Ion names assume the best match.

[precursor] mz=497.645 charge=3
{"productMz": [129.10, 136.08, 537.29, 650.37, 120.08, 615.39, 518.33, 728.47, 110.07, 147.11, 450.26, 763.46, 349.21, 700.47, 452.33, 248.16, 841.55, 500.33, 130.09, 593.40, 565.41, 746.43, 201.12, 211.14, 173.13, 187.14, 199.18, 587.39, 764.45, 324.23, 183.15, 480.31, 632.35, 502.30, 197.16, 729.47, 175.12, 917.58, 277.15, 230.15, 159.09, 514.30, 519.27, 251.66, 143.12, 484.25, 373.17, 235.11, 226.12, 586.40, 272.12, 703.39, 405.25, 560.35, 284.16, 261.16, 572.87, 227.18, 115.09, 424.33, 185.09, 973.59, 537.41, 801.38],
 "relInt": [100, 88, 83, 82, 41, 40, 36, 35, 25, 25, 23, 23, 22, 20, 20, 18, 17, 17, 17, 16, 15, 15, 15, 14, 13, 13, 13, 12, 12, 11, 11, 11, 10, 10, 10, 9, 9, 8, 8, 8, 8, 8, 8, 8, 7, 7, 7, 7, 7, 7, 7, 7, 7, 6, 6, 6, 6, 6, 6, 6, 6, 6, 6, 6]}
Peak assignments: {"y1-H2O": 129.10, "y1-NH3": 130.09, "immonium Y": 136.08, "y1": 147.11, "internal LS-CO": 173.13, "internal LP-CO": 183.15, "internal LL-CO": 199.18, "internal LS": 201.12, "internal LP": 211.14, "internal LL": 227.18, "y2-H2O": 230.15, "y2": 248.16, "b2": 277.15, "internal LPL": 324.23, "y3": 349.21, "b3": 405.25, "y4": 450.26, "internal IKLP": 452.33, "b4-H2O": 500.33, "b4": 518.33, "y5-H2O": 519.27, "y5": 537.29, "a5": 587.39, "b5": 615.39, "y6": 650.37, "a6": 700.47, "b6": 728.47, "y7-NH3": 746.43, "y7": 763.46, "y9": 973.59}
Suggested sequence: YIKLPLLLSTTTK
Assignment confidence: near certain, 99%
Alternative assignments: none close
Modifications: none | Formula: C71H123N15O19 | Theoretical neutral mass: 1489.9120 Da | Intensity explained: 70% | Bonds covered: 11 of 12 | Species: Candida albicans | Neutral mass: 1489.913 Da | Residues the ladder does not order: Y1-I2

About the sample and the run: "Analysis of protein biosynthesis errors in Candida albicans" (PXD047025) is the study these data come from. The sample under study is from Candida albicans. The study develops mass spectrometry and bioinformatics pipelines to detect low-level amino acid misincorporation across the Candida albicans proteome. It compares a wild-type strain with an engineered strain that misincorporates leucine at high levels at CUG codons. Each lysate was split into 8 gel fractions, and the fractions were reinjected using exclusion lists. Conditions of this sample: strain: T0; genotype: wild type; material: cells; medium: YPD; time: exponential phase (OD 1.0-1.5). Digestion enzyme: trypsin. The experiment used Q Exactive as its mass spectrometer.